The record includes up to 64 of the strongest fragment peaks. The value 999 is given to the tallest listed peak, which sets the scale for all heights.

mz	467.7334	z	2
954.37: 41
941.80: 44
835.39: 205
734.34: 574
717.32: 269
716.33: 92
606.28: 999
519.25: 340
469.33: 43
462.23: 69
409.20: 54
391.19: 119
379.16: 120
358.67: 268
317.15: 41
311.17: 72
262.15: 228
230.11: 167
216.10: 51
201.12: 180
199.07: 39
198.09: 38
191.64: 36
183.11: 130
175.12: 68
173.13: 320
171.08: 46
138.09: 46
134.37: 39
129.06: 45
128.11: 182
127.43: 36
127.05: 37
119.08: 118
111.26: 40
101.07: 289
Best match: VTQSGAESR
Conf.: firm
Molecular formula: C36H63N13O16
Theoretical neutral mass: 933.4516 Da
Precursor mass error: +0.7 ppm
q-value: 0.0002
Stretches of unproven order: none
Interpreted peaks:
mz,ion
101.07,Imm-Q
129.06,int GA
173.13,a_2
175.12,y_1
183.11,b_2-H2O
198.09,int QS-H2O
201.12,b_2
216.10,int QS
230.11,int TQ
262.15,y_2
311.17,b_3-H2O
358.67,y_7-H2O^2
391.19,y_3
409.20,y_8-H2O^2
462.23,y_4
519.25,y_5
606.28,y_6
716.33,y_7-H2O
717.32,y_7-NH3
734.34,y_7
835.39,y_8

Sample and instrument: Digested with trypsin. Fragmentation: HCD; instrument: Orbitrap Exploris 240.